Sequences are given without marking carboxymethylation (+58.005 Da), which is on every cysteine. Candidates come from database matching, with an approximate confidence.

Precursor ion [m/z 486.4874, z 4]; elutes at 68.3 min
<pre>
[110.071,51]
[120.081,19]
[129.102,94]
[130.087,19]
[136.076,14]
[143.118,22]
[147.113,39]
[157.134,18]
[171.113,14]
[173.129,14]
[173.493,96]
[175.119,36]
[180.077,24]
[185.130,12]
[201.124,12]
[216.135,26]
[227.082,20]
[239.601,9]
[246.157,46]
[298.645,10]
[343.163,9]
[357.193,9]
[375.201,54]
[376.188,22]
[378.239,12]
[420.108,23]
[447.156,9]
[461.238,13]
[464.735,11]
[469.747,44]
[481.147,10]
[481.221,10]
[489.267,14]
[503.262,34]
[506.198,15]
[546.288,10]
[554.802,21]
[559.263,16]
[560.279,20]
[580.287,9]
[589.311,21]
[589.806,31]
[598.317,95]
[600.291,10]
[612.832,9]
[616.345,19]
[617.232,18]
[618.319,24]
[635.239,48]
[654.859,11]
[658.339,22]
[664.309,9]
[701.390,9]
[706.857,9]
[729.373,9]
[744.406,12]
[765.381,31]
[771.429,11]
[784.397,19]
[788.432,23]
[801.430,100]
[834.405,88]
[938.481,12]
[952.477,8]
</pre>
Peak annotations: 175.119 y1 | 246.157 y2 | 375.201 y3 | 503.262 y4 | 616.345 y5 | 744.406 y6 | 801.430 y7 | 938.481 y8 | 469.747 y8++ | 554.802 y10++ | 598.317 y11++ | 654.859 y12++ | 464.735 y16++++ | 216.135 b2 | 506.198 b4 | 635.239 b5 | 664.309 b12++ | 357.193 y3-H2O | 784.397 y7-NH3 | 461.238 y8-NH3++ | 546.288 y10-NH3++ | 589.311 y11-H2O++ | 589.806 y11-NH3++ | 180.077 b3-H2O++ | 617.232 b5-H2O | 143.118 int(GL-CO) | 171.113 int(GL) | 173.129 int(LS-CO) | 201.124 int(LS) | 420.108 int(CEE) | 110.071 imm H
Peptide: SKCEELSGLHGQLQEAR (0.99)
Molecular formula: C79H131N25O30S
From protein: Ribosome-binding protein 1 (RRBP1, Q9P2E9)
Taxon: Homo sapiens
Measured neutral mass: 1941.920 Da
Order not fixed by the main ion series: C3-E4, G8-L9

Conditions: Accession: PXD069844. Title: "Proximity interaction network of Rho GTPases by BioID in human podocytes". The sample derives from Homo sapiens. Experimental condition: material: immortalized podocytes, streptavidin pulldown; treatment: BioID bait Rac1; genotype: wild type. The proteins had been digested by trypsin. MS instrument: Orbitrap Fusion.